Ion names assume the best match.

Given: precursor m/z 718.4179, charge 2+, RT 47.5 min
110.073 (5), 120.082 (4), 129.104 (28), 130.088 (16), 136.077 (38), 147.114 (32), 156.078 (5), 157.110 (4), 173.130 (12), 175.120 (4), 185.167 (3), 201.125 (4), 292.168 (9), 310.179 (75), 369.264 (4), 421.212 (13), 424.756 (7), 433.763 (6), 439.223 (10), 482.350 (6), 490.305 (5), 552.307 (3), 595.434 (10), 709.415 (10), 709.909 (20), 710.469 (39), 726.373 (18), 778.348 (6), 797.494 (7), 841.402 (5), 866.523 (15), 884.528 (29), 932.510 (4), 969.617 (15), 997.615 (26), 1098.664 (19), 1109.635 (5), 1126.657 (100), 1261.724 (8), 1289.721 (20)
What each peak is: y1 +K (147.114), y2 +Y (310.179), y3 +E (439.223), y4 +L (552.307), y6 +SS (726.373), y7 +D (841.402), b3 +RIV (369.264), b4 +L (482.350), b5 +L (595.434), b6 +D (710.469), b7 +S (797.494), b8 +S (884.528), b9 +L (997.615), b10 +E (1126.657), b11 +Y (1289.721), y1-H2O (129.104), y1-NH3 (130.088), y2-H2O (292.168), y3-H2O (421.212), y11-H2O (1261.724), b8-H2O (866.523), b8-H2O++ (433.763), b9-H2O++ (490.305), b10-NH3 (1109.635), a9 (969.617), a10 (1098.664), parent-H2O++ (709.415), parent-NH3++ (709.909), int SL-CO (173.130), int SL (201.125), imm. Y (136.077)
Best match: RIVLLDSSLEYK, 0.99
Error: +9.1 ppm | Bonds covered: 9 of 11 | Organism: Homo sapiens | Precursor neutral mass: 1434.821 Da | Order not fixed by the main ion series: R1-V3

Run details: Sample from Homo sapiens. Precursors were fragmented using HCD.